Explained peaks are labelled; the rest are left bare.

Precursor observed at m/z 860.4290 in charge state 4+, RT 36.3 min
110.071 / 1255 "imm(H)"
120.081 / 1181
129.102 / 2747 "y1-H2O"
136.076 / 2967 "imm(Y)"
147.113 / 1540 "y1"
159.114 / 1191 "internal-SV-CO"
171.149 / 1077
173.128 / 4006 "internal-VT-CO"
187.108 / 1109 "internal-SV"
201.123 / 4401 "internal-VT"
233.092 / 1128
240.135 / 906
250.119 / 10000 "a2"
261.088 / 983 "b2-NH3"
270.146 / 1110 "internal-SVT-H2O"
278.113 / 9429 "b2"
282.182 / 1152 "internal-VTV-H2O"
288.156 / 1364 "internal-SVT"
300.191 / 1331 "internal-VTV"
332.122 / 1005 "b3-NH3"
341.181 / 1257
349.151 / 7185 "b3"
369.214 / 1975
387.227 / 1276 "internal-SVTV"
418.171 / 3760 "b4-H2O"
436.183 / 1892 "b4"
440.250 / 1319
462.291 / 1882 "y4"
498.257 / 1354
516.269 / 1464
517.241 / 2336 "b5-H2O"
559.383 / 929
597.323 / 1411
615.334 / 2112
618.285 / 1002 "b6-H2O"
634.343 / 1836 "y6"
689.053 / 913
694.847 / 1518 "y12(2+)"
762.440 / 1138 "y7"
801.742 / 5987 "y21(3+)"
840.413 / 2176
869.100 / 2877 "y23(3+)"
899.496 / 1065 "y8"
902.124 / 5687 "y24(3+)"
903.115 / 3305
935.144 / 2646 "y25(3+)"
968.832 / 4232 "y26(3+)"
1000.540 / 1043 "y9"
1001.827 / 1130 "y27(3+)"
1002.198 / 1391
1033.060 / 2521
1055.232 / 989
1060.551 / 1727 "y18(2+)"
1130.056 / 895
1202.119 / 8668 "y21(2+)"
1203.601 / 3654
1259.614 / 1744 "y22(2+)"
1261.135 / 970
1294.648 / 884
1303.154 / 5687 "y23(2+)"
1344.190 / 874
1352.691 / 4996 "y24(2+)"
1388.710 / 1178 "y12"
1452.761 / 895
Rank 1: NYASVTVVSDPADYARILDEMQTHKGDTTLK (near certain)
Modified residues: none
Elemental formula: C148H236N40O52S
Intensity explained: 77%
Cleavages seen: 17 of 30
Protein match: Bifunctional purine biosynthesis protein PurH (purH, B2URE6)
Precursor neutral mass: 3437.687 Da
Order not shown by the fragments: N1-Y2, P11-D13, Y14-D19, E20-Q22, G26-D27, T28-L30

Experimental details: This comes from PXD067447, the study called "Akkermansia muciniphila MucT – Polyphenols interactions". The sample was prepared from Akkermansia muciniphila ATCC BAA-835. Recorded for this sample: strain: MucT (ATCC BAA-835); material: cells; medium: basal medium; treatment: vehicle control; time: 21 h. Digestion was done with trypsin. For these measurements the instrument was Orbitrap Exploris 480 and fragmentation was done by HCD.